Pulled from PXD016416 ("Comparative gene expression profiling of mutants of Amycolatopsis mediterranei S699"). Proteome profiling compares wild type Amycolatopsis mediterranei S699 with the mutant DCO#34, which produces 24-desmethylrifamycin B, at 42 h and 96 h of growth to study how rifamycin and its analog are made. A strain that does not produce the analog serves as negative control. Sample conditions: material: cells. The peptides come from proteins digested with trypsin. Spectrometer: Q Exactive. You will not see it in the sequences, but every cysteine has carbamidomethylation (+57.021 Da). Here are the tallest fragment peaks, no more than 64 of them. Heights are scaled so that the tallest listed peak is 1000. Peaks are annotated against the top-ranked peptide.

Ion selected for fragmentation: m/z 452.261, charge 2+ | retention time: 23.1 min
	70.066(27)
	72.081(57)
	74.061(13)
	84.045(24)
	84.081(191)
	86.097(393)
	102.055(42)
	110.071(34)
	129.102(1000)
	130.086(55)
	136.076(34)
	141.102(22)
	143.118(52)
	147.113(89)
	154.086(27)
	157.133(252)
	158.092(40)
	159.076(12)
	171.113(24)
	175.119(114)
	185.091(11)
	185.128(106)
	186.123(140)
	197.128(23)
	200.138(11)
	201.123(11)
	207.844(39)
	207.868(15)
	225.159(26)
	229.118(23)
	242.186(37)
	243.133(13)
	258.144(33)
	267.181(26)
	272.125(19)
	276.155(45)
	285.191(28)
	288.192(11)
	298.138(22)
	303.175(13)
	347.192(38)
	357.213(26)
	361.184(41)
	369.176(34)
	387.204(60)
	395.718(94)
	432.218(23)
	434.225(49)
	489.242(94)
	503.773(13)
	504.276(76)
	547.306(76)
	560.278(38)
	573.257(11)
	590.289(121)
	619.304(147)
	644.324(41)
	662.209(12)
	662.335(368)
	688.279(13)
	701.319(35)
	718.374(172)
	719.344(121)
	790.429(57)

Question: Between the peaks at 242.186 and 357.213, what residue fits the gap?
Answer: Here the gap is 115.027, a match for aspartate (D) with its residue mass of 115.027.

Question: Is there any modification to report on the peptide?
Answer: No, none to report.

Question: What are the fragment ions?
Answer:
m/z 84.045: Imm-E-18
m/z 84.081: Imm-K-17
m/z 86.097: Imm-L/I
m/z 102.055: Imm-E
m/z 129.102: y1-18
m/z 130.086: y1-17
m/z 147.113: y1
m/z 225.159: b2-17
m/z 242.186: b2
m/z 258.144: y2-18
m/z 276.155: y2
m/z 347.192: y3
m/z 357.213: b3
m/z 387.204: y7-17(2+)
m/z 395.718: y7(2+)
m/z 434.225: y4
m/z 547.306: y5
m/z 644.324: y6-18
m/z 662.335: y6
m/z 790.429: y7

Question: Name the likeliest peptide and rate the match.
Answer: {"LKDLSAEK": "very strong"}
Apparently also in the isolation window: ALETGAADR (2+, m/z 452.23): y1 175.119, b2 185.128, y3 361.184, y4 432.218, y5 489.242, y6 590.289